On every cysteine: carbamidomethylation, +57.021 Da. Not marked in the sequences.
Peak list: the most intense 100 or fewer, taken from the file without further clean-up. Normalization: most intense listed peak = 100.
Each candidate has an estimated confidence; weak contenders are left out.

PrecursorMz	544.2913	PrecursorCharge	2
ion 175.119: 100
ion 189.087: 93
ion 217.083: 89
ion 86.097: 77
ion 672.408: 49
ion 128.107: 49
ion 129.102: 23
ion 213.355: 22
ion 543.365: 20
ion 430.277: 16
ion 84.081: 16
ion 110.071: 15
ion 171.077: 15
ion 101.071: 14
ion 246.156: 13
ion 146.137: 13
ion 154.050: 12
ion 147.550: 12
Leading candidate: SEAQELALAR
ID confidence: confident, 99%
Calculated mass: 1086.5669 Da; Precursor mass error: +1.0 ppm; Matched intensity: 70%; Observed mass: 1086.568 Da
Peaks accounted for:
86.097 → immonium L/I
101.071 → immonium Q
175.119 → y1+
189.087 → a2+
217.083 → b2+
246.156 → y2+
430.277 → y4+
672.408 → y6+

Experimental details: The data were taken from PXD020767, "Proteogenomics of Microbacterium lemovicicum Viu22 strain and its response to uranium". Organism: Microbacterium sp. LEw-1055. Conditions of this sample: strain: Viu22. The digest was prepared with trypsin. The instrument in this experiment was Q Exactive HF.